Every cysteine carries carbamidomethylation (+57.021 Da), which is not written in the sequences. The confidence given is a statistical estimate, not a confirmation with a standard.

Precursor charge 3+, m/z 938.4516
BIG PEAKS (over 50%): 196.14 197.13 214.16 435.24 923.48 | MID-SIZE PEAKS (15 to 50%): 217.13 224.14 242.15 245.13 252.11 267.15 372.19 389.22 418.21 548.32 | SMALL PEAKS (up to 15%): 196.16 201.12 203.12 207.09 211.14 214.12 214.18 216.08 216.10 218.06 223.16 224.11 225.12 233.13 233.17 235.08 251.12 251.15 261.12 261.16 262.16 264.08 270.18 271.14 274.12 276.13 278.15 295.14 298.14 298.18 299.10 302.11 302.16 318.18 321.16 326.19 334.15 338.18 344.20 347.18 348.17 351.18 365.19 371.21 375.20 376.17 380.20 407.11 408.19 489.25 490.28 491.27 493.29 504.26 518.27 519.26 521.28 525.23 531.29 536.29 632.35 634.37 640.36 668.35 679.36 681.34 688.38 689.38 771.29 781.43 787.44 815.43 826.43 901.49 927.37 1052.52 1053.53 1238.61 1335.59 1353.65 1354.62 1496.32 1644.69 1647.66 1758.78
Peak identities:
a(2): 214.16
y(7): 923.48
y(3): 435.24
b(2)-H2O: 224.14
b(2): 242.15
int PF: 245.13
int PF-CO: 217.13
b(3): 389.22
b(3)-NH3: 372.19
y(3)-NH3: 418.21
int NH: 252.11
int FF-CO: 267.15
y(4): 548.32
y(5): 679.36
b(3)-H2O: 371.21
int PFM: 376.17
int LF: 261.16
int LF-CO: 233.17
b(2)-NH3: 225.12
int FF: 295.14
int PY: 261.12
int PY-CO: 233.13
int NHI: 365.19
int HI: 251.15
int HI-CO: 223.16
b(4)-NH3: 519.26
int NH-CO: 224.11
y(9): 1238.61
y(12): 1644.69
y(6): 826.43
b(4)-H2O: 518.27
int DW-CO: 274.12
int VNH: 351.18
int CMD: 407.11
int FLG: 318.18
y(2)-NH3: 321.16
b(6)-NH3: 689.38
y(2): 338.18
int LP: 211.14
y(4)-NH3: 531.29
b(8)-H2O: 901.49
b(7)-H2O: 787.44
y(8) M+1: 1053.53
y(8): 1052.52
y(10): 1353.65
b(5)-NH3: 632.35
int DW: 302.11
int GVN: 271.14
int PFML: 489.25
b(6)-H2O: 688.38
int LGV: 270.18
int NHIC: 525.23
b(4): 536.29
Putative peptide: QLFFLGVNHICMDWEPFMLPYR - near certain, 99%
Modifications: only the fixed ones | Chemical formula: C133H189N31O31S3 | Theoretical neutral mass: 2812.3328 Da | Precursor error: +0.1 ppm | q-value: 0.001 | Source protein: Methanol dehydrogenase (LMG27198_46080, A0A9W6LUK1) | Residues: 432-453 | Neutral mass: 2812.333 Da

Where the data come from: Microbial communities from a methane-fed bioreactor using selenate as the electron acceptor were studied to link community members to methane oxidation and selenate reduction. Metagenomes from biological replicates served as the protein database for metaproteomic detection of expressed proteins. Sample conditions: organism: bioreactor microbial community (Methylocystis, Pseudoxanthomonas, Meiothermus); treatment: methane with selenate as electron acceptor. Digest: trypsin. Instrument: Q Exactive Plus; fragmentation: HCD.